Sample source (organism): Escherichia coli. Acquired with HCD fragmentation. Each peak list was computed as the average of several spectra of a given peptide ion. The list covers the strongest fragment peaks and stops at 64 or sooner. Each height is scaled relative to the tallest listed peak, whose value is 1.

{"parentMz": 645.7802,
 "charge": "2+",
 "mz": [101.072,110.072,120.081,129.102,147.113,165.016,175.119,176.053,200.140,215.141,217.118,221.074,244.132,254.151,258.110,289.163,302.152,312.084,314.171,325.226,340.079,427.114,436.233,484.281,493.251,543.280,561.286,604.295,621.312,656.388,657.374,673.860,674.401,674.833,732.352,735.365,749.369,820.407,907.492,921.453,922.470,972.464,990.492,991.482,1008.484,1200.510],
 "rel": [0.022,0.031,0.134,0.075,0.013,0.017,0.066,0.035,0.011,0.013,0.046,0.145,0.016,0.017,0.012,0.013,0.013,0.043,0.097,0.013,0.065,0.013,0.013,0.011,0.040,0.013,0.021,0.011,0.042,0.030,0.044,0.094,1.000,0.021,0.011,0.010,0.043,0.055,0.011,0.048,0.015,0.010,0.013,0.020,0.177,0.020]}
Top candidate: FC[Dioxidation]STAQQGFNR, 0.99
Modified residues: dioxidation on C2
Theoretical neutral mass: 1289.5459 Da
Matched intensity: 25%
Taxon: Escherichia coli
Order not shown by the fragments: F1-C2
Peak assignments:
Imm-Q: 101.07
Imm-F: 120.08
y(1): 175.12
y(2): 289.16
y(3): 436.23
y(4): 493.25
y(5): 621.31
y(6)-NH3: 732.35
y(6): 749.37
y(7): 820.41
y(8): 921.45
y(8)+i: 922.47
y(9): 1008.48